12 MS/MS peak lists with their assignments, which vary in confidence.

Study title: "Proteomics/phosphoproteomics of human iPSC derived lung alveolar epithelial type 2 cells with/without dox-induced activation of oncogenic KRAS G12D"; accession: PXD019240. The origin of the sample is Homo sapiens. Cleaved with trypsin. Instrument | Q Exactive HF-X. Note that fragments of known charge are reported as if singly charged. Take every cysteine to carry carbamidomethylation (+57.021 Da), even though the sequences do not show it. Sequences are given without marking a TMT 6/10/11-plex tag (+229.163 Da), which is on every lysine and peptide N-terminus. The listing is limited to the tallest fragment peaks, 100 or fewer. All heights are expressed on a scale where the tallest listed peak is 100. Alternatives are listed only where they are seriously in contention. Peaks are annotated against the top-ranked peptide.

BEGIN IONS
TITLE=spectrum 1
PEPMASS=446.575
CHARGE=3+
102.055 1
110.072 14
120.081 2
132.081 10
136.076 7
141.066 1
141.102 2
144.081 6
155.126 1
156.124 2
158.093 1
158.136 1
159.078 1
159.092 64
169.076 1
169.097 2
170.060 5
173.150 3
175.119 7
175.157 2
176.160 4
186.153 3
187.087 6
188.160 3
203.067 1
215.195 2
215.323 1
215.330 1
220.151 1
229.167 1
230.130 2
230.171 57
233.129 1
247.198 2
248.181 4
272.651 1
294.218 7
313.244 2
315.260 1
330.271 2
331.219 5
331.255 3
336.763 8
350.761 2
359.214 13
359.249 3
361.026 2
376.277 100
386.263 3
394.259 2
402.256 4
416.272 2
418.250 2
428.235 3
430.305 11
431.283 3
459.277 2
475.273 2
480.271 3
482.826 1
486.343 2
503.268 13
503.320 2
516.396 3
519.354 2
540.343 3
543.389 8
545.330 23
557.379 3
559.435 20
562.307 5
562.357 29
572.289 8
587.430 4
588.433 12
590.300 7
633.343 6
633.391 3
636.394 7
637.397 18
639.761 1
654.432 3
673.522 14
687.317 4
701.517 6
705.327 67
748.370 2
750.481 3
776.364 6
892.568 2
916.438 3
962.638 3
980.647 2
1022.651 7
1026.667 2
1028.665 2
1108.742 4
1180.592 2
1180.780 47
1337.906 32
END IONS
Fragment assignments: 376.277 y1 +K, 562.357 y2 +W, 633.391 y3 +A, 359.214 b1 +E, 503.268 b3 +SG, 590.300 b4 +S, 705.327 b5 +D, 776.364 b6 +A, 359.249 y1-NH3, 545.330 y2-NH3, 428.235 b2-H2O, 572.289 b4-H2O, 687.317 b5-H2O, 331.219 a1, 418.250 a2, 475.273 a3, 562.307 a4, 748.370 a6, 203.067 int(SD), 102.055 Imm-E, 159.092 Imm-W, 230.171 whole tag
Likeliest peptide: ESGSDAWK
Conf.: near certain
Mods: only the fixed ones; Chemical formula: C53[13C]8H94N12[15N]2O19; Organism: Homo sapiens; Precursor neutral mass: 1336.703 Da

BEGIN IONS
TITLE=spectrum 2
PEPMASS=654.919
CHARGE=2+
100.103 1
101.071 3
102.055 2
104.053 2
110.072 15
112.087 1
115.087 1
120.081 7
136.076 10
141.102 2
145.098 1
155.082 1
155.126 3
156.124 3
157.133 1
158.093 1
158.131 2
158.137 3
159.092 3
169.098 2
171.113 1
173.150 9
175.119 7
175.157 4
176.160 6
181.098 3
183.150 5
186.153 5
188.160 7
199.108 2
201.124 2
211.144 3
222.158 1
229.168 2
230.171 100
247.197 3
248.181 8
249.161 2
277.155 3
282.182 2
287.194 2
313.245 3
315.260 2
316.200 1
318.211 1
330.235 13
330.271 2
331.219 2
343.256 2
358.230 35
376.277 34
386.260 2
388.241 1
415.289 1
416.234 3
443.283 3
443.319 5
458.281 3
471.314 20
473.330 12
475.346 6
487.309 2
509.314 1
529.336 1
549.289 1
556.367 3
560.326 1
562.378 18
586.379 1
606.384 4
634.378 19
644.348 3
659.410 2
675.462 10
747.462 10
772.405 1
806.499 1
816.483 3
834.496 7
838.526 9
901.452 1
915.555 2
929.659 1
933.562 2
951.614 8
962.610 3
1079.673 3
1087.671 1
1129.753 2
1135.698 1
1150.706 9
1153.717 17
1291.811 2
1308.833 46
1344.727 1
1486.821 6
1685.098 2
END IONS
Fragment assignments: 376.277 y1 +K, 475.346 y2 +V, 562.378 y3 +S, 675.462 y4 +L, 838.526 y5 +Y, 951.614 y6 +L, 358.230 b1 +Q, 471.314 b2 +L, 634.378 b3 +Y, 747.462 b4 +L, 834.496 b5 +S, 933.562 b6 +V, 816.483 b5-H2O, 915.555 b6-H2O, 330.235 a1, 443.319 a2, 606.384 a3, 806.499 a5, 1308.833 precursor, 101.071 Imm-Q, 136.076 Imm-Y, 230.171 whole tag
Likeliest peptide: QLYLSVK
Conf.: near certain
Mods: only the fixed ones; Chemical formula: C56[13C]8H107N11[15N]2O15; Organism: Homo sapiens; Precursor neutral mass: 1307.823 Da

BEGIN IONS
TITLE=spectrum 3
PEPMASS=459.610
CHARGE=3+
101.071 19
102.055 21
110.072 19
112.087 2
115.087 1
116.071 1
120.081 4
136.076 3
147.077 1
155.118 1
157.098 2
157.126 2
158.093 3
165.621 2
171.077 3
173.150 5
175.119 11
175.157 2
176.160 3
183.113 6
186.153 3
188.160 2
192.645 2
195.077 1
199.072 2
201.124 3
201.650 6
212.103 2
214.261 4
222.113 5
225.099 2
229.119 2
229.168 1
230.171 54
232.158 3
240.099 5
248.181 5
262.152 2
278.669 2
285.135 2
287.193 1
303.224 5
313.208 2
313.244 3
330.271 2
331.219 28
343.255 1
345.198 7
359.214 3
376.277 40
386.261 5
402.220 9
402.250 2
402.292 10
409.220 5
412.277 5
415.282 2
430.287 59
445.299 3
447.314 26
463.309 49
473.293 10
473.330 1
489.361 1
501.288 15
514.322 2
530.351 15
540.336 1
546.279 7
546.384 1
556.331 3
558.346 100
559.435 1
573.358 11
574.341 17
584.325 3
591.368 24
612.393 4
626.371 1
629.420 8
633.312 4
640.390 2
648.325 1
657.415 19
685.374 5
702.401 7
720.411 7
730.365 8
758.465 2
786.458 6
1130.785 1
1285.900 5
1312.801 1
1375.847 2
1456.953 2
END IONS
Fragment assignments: 376.277 y1 +K, 463.309 y2 +S, 232.158 y2++, 591.368 y3 +Q, 720.411 y4 +E, 331.219 b1 +T, 430.287 b2 +V, 558.346 b3 +Q, 657.415 b4 +V, 786.458 b5 +E, 445.299 y2-H2O, 573.358 y3-H2O, 574.341 y3-NH3, 702.401 y4-H2O, 412.277 b2-H2O, 540.336 b3-H2O, 640.390 b4-NH3, 303.224 a1, 402.292 a2, 530.351 a3, 629.420 a4, 758.465 a5, 201.124 int(VE-CO), 229.119 int(VE), 101.071 Imm-Q, 102.055 Imm-E, 230.171 whole tag
Likeliest peptide: TVQVEQSK
Conf.: near certain
Mods: only the fixed ones; Chemical formula: C54[13C]8H107N13[15N]2O19; Organism: Homo sapiens; Precursor neutral mass: 1375.808 Da

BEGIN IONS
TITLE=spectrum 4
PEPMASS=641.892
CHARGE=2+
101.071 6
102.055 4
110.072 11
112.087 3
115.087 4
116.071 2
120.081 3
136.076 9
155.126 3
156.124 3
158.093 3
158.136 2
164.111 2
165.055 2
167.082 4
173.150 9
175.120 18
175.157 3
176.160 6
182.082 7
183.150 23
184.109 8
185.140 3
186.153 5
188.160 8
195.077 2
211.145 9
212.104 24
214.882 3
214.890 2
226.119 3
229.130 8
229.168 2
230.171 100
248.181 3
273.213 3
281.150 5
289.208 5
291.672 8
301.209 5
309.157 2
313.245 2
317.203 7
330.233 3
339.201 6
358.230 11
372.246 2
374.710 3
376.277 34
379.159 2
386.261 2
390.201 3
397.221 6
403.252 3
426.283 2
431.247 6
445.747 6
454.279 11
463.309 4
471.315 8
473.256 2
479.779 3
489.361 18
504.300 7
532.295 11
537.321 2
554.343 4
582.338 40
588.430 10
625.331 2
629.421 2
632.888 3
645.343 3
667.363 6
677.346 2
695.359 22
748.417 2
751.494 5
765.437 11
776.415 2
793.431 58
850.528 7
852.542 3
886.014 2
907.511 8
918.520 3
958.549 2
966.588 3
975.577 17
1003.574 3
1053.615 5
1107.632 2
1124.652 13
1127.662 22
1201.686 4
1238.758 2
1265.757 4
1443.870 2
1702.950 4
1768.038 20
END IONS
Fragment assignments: 376.277 y1 +K, 489.361 y2 +I, 588.430 y3 +V, 751.494 y4 +Y, 852.542 y5 +T, 966.588 y6 +N, 317.203 b1 +S, 431.247 b2 +N, 532.295 b3 +T, 695.359 b4 +Y, 907.511 b6 +VI, 677.346 b4-H2O, 776.415 b5-H2O, 289.208 a1, 403.252 a2, 504.300 a3, 667.363 a4, 632.888 precursor-H2O++, 136.076 Imm-Y, 230.171 whole tag
Likeliest peptide: SNTYVIK
Conf.: near certain
Mods: only the fixed ones; Chemical formula: C53[13C]8H101N11[15N]2O16; Organism: Homo sapiens; Precursor neutral mass: 1281.769 Da

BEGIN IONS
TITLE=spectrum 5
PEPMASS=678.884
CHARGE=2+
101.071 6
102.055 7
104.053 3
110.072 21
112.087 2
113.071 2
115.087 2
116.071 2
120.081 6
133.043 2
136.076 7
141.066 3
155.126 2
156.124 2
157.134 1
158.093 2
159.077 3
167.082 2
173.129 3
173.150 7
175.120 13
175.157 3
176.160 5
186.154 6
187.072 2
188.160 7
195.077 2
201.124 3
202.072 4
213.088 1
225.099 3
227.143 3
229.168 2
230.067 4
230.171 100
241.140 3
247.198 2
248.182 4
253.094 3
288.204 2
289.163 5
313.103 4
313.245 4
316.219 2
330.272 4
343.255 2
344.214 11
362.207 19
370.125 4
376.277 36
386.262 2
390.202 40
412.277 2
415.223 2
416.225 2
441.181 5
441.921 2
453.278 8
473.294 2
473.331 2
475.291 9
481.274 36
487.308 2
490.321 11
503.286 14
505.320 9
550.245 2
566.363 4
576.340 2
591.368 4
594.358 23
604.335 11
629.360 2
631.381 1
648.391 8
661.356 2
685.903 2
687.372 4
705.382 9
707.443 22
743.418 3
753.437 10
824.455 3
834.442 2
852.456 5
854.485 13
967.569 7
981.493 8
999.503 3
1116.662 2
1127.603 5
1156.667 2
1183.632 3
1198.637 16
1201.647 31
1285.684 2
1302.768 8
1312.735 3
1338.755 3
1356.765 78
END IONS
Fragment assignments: 376.277 y1 +K, 505.320 y2 +E, 753.437 y4 +TF, 854.485 y5 +T, 967.569 y6 +I, 390.202 b1 +C, 503.286 b2 +I, 604.335 b3 +T, 705.382 b4 +T, 852.456 b5 +F, 981.493 b6 +E, 487.308 y2-H2O, 687.372 b4-H2O, 834.442 b5-H2O, 362.207 a1, 475.291 a2, 576.340 a3, 824.455 a5, 1356.765 precursor, 102.055 Imm-E, 120.081 Imm-F, 133.043 Imm-C(cam), 230.171 whole tag
Likeliest peptide: CITTFEK
Conf.: near certain
Mods: only the fixed ones; Chemical formula: C55[13C]8H103N11[15N]2O17S; Organism: Homo sapiens; Precursor neutral mass: 1355.753 Da

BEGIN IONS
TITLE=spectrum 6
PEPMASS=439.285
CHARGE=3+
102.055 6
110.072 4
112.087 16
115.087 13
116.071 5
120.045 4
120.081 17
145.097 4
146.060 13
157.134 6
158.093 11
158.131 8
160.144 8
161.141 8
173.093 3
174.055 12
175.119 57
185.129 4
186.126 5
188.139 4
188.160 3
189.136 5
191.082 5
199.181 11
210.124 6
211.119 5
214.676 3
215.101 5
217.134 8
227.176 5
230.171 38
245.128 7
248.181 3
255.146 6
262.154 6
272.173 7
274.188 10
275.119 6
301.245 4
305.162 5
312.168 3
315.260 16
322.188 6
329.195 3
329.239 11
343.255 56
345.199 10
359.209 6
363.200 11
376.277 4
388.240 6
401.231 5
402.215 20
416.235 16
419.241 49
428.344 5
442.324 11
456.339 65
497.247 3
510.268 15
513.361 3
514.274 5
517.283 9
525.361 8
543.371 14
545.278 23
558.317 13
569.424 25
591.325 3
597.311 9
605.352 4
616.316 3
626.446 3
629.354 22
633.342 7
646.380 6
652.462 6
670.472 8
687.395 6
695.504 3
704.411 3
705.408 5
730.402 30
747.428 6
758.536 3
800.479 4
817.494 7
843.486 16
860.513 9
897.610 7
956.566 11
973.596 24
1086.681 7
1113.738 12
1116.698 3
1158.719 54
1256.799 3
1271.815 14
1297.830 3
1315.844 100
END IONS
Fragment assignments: 175.119 y1 +R, 322.188 y2 +F, 419.241 y3 +P, 210.124 y3++, 646.380 y5 +AR, 747.428 y6 +T, 860.513 y7 +L, 973.596 y8 +I, 343.255 b1 +I, 456.339 b2 +I, 569.424 b3 +L, 670.472 b4 +T, 897.610 b6 +AR, 158.093 y1-NH3, 305.162 y2-NH3, 401.231 y3-H2O, 402.215 y3-NH3, 558.317 y4-NH3, 629.354 y5-NH3, 730.402 y6-NH3, 843.486 y7-NH3, 956.566 y8-NH3, 652.462 b4-H2O, 315.260 a1, 428.344 a2, 1315.844 precursor, 145.097 int(TA-CO), 173.093 int(TA), 199.181 int(IL-CO), 217.134 int(PF-CO), 227.176 int(IL), 245.128 int(PF), 329.195 int(TAR), 112.087 Imm-R-NH3, 120.081 Imm-F, 230.171 whole tag
Likeliest peptide: IILTARPFR
Conf.: near certain
Mods: only the fixed ones; Chemical formula: C59[13C]4H107N16[15N]O13; Organism: Homo sapiens; Precursor neutral mass: 1314.833 Da

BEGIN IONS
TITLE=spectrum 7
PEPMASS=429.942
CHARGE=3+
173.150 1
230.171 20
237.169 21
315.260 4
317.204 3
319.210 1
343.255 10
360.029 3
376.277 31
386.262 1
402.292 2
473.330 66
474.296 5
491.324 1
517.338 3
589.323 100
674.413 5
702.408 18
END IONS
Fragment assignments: 376.277 y1 +K, 473.330 y2 +P, 237.169 y2++, 343.255 b1 +L, 474.296 b2 +M, 589.323 b3 +D, 702.408 b4 +L, 315.260 a1, 674.413 a4, 230.171 whole tag
Likeliest peptide: LMDLLPK
Conf.: likely
Other contenders: IMDLLPK (long shot)
The sequence fits with Ile and with Leu.
Precursor neutral mass: 1286.804 Da

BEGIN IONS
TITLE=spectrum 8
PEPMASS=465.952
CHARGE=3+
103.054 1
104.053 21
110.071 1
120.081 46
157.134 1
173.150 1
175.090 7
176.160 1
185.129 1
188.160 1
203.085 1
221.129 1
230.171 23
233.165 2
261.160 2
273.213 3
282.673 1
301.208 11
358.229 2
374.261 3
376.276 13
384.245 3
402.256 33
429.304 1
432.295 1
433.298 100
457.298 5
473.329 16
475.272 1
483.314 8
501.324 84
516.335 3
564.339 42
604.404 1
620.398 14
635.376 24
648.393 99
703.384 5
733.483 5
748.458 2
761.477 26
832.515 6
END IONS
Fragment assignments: 376.276 y1 +K, 433.298 y2 +G, 564.339 y3 +M, 282.673 y3++, 635.376 y4 +A, 748.458 y5 +L, 301.208 b1 +A, 402.256 b2 +T, 501.324 b3 +V, 648.393 b4 +F, 761.477 b5 +L, 832.515 b6 +A, 384.245 b2-H2O, 483.314 b3-H2O, 273.213 a1, 374.261 a2, 473.329 a3, 620.398 a4, 733.483 a5, 157.134 int(LA-CO), 175.090 int(AM-CO), 185.129 int(LA), 203.085 int(AM), 233.165 int(FL-CO), 261.160 int(FL), 104.053 Imm-M, 120.081 Imm-F, 230.171 whole tag
Likeliest peptide: ATVFLAMGK
Conf.: near certain
Mods: only the fixed ones; Chemical formula: C59[13C]8H112N12[15N]2O15S; Organism: Homo sapiens; Precursor neutral mass: 1394.834 Da

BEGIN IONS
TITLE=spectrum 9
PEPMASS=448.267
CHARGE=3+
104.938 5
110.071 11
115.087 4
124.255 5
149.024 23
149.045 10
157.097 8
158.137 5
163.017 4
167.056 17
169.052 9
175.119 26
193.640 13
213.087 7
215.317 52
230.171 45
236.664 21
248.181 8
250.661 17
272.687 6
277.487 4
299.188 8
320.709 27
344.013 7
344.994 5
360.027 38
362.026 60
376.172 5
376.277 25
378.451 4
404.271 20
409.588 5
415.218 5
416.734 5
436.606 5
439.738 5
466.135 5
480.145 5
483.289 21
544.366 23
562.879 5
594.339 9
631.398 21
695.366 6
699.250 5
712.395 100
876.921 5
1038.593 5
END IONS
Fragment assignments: 376.277 y1 +K, 544.366 y3 +PA, 272.687 y3++, 631.398 y4 +S, 193.640 b1++ +R, 250.661 b2++ +N, 299.188 b3++ +P, 712.395 b4 +D, 483.289 b2-NH3, 695.366 b4-NH3, 439.738 b6-H2O++, 230.171 whole tag
Likeliest peptide: RNPDSPAK
Conf.: near certain
Mods: only the fixed ones; Chemical formula: C52[13C]8H101N15[15N]2O17; Organism: Homo sapiens; Precursor neutral mass: 1341.779 Da

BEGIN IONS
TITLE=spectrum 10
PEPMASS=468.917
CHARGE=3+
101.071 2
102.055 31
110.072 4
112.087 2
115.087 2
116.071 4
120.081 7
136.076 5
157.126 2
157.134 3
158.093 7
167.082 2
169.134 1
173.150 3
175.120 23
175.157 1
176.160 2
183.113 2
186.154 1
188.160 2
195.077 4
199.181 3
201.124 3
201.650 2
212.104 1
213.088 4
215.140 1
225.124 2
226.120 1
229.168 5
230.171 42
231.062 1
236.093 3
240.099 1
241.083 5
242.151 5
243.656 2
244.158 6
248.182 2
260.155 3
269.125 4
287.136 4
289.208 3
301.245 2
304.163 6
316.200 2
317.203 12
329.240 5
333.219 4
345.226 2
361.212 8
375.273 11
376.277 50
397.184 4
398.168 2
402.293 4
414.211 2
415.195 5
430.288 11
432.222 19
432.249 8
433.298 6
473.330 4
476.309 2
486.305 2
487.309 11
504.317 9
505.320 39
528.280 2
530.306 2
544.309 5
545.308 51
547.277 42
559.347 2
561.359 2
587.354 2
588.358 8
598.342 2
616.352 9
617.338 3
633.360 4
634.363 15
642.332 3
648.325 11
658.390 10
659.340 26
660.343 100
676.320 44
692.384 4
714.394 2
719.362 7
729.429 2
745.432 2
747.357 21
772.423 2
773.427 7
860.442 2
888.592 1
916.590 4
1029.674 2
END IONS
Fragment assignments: 175.120 y1 +R, 304.163 y2 +E, 432.222 y3 +Q, 545.308 y4 +L, 658.390 y5 +I, 729.429 y6 +A, 361.212 b1 +M, 432.249 b2 +A, 547.277 b3 +D, 676.320 b4 +E, 747.357 b5 +A, 860.442 b6 +I, 158.093 y1-NH3, 287.136 y2-NH3, 414.211 y3-H2O, 415.195 y3-NH3, 528.280 y4-NH3, 333.219 a1, 648.325 a4, 719.362 a5, 101.071 Imm-Q, 102.055 Imm-E, 112.087 Imm-R-NH3, 230.171 whole tag
Likeliest peptide: MADEAILQER
Conf.: near certain
Mods: only the fixed ones; Chemical formula: C56[13C]4H102N15[15N]O20S; Organism: Homo sapiens; Precursor neutral mass: 1403.729 Da

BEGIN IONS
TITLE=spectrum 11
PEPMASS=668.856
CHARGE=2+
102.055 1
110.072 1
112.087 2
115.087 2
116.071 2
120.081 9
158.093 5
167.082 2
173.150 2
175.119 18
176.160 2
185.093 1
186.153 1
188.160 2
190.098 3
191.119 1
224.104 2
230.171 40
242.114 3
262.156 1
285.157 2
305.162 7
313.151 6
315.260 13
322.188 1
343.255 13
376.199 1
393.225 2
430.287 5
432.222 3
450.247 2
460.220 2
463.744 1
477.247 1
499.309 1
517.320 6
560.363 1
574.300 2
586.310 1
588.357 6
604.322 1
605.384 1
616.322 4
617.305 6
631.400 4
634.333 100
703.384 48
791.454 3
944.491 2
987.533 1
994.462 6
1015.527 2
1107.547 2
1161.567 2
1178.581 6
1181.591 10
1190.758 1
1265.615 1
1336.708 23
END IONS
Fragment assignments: 175.119 y1 +R, 322.188 y2 +F, 393.225 y3 +A, 450.247 y4 +G, 634.333 y6 +PS, 994.462 y10, 343.255 b1 +I, 430.287 b2 +S, 517.320 b3 +S, 588.357 b4 +A, 703.384 b5 +D, 944.491 b8 +PSG, 1015.527 b9 +A, 158.093 y1-NH3, 305.162 y2-NH3, 376.199 y3-NH3, 616.322 y6-H2O, 617.305 y6-NH3, 499.309 b3-H2O, 315.260 a1, 560.363 a4, 987.533 a9, 1336.708 precursor, 167.082 int(PS-H2O), 185.093 int(PS), 224.104 int(PSG-H2O), 242.114 int(PSG), 313.151 int(PSGA), 460.220 int(PSGAF), 112.087 Imm-R-NH3, 120.081 Imm-F, 230.171 whole tag
Likeliest peptide: ISSADPSGAFR
Conf.: near certain
Mods: only the fixed ones; Chemical formula: C55[13C]4H94N15[15N]O19; Organism: Homo sapiens; Precursor neutral mass: 1335.697 Da

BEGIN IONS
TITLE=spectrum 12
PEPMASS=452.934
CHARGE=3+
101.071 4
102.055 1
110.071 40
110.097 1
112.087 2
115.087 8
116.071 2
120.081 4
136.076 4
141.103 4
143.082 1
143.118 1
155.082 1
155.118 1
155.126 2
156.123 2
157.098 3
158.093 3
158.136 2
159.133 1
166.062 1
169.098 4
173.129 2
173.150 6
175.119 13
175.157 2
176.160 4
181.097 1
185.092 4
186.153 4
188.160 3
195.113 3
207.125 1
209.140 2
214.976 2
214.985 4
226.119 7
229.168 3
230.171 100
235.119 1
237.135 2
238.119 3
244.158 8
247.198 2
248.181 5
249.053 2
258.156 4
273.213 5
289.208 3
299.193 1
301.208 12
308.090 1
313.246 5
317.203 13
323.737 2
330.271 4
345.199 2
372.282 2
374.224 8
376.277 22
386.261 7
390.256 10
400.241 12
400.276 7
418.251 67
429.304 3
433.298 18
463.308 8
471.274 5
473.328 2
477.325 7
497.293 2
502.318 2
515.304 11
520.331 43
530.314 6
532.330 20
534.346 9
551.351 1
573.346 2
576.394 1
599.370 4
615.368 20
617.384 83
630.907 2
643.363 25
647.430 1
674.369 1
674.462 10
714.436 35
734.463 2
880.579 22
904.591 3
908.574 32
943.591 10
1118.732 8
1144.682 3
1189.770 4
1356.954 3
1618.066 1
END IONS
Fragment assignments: 376.277 y1 +K, 433.298 y2 +G, 520.331 y3 +S, 617.384 y4 +P, 714.436 y5 +P, 317.203 b1 +S, 418.251 b2 +T, 515.304 b3 +P, 643.363 b4 +Q, 502.318 y3-H2O, 599.370 y4-H2O, 400.241 b2-H2O, 497.293 b3-H2O, 289.208 a1, 390.256 a2, 615.368 a4, 101.071 Imm-Q, 230.171 whole tag
Likeliest peptide: STPQPPSGK
Conf.: near certain
Mods: only the fixed ones; Chemical formula: C54[13C]8H103N13[15N]2O18; Organism: Homo sapiens; Precursor neutral mass: 1355.780 Da